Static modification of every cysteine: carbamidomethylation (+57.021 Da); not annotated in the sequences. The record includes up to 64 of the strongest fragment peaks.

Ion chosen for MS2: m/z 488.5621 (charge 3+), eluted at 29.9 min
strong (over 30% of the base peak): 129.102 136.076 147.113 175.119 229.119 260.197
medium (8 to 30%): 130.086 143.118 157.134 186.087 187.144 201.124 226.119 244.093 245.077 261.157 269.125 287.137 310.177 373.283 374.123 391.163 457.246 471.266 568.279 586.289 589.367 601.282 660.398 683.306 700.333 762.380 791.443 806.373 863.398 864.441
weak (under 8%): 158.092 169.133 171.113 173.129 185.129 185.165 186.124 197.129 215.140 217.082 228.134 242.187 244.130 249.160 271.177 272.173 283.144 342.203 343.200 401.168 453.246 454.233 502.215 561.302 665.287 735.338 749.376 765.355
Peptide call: VKDEEYNEFYK 99%
Modified residues: none; Chemical formula: C67H94N14O23; Calculated mass: 1462.6616 Da; Mass error: +1.9 ppm; Share of listed intensity explained: 45%; Bond coverage: 7 of 10; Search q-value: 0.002; Observed mass: 1462.664 Da; Peptide ends: one end was not made by the enzyme; Stretches of unproven order: V1-D3
What each peak is: {"imm Y": 136.076, "y1-H2O": 129.102, "y1": 147.113, "y2": 310.177, "y1-NH3": 130.086, "y5": 700.333, "y3": 457.246, "y4": 586.289, "y5-NH3": 683.306, "b5": 601.282, "internal NEF": 391.163, "y4-H2O": 568.279, "y6": 863.398, "internal DEE": 374.123, "internal KDEE": 502.215, "b4-H2O": 454.233, "b3": 343.200}

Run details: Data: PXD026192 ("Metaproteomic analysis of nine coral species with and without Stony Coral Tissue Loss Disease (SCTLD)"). The sample: organism: Meandrina meandrites; material: coral nubbin (tissue with skeleton). Proteolytic enzyme: trypsin. Acquisition instrument: Orbitrap Fusion Lumos.